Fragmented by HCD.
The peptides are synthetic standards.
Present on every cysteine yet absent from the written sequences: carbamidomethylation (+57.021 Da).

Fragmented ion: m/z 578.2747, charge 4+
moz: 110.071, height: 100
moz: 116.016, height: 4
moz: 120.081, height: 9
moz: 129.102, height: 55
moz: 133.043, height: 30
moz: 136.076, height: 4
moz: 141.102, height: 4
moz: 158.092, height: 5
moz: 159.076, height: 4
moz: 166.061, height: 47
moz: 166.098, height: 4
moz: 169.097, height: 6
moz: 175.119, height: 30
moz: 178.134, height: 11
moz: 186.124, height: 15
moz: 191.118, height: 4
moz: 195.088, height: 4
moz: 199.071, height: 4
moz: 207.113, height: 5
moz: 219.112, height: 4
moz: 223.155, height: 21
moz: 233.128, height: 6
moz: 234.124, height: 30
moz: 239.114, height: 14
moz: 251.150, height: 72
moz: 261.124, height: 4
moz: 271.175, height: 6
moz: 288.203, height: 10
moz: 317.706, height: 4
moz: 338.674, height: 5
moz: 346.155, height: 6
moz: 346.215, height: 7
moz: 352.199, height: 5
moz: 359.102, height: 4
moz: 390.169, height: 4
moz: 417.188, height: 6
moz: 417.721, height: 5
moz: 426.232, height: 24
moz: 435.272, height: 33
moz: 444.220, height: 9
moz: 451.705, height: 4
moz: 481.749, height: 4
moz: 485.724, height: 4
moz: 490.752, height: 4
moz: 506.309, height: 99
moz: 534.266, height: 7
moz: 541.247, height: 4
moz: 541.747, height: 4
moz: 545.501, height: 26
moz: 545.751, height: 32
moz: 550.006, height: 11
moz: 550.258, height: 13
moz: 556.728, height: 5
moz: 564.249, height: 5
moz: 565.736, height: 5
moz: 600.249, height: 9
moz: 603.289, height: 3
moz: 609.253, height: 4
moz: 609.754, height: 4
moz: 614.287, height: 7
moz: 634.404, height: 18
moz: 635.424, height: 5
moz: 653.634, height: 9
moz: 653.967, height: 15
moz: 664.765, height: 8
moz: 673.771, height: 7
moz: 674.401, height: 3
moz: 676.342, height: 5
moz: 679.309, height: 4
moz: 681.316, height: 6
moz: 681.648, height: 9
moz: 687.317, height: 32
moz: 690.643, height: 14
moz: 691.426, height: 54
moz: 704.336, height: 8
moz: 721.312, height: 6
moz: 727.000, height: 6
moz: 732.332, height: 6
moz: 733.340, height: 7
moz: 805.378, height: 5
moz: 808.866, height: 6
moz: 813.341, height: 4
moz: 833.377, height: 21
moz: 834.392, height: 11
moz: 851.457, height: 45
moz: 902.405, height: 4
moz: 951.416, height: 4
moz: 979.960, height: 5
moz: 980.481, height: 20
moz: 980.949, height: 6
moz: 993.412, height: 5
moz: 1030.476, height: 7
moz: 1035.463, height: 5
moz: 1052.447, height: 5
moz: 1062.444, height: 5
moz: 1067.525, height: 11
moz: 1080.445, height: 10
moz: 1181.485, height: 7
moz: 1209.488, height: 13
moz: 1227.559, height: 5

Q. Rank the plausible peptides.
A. {"IHTGERPYECSECGKAFLR": 0.99}

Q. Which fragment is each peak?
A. Imm-H at 110.071 | Imm-F at 120.081 | Imm-C(cam) at 133.043 | Imm-Y at 136.076 | y1-NH3+ at 158.092 | internal TG at 159.076 | y1+ at 175.119 | internal GK at 186.124 | internal AF-CO at 191.118 | internal AF at 219.112 | a2+ at 223.155 | internal PY-CO at 233.128 | internal HT at 239.114 | b2+ at 251.150 | internal PY at 261.124 | y2-NH3+ at 271.175 | y2+ at 288.203 | y5++ at 317.706 | internal CGK at 346.155 | y6++ at 346.215 | b3+ at 352.199 | internal PYE at 390.169 | y7-NH3++ at 417.721 | y7++ at 426.232 | y3+ at 435.272 | internal TGER at 444.220 | y8-H2O++ at 481.749 | y8++ at 490.752 | y4+ at 506.309 | y9++ at 534.266 | y18++++ at 550.006 | y18++++ 13C at 550.258 | y10++ at 614.287 | y5+ at 634.404 | y16+++ at 653.634 | y16+++ 13C at 653.967 | y6-NH3+ at 674.401 | y17+++ at 687.317 | y6+ at 691.426 | b12-H2O++ at 721.312 | y13++ at 808.866 | y7+ at 851.457 | y17++ at 1030.476 | y9+ at 1067.525 | y10+ at 1227.559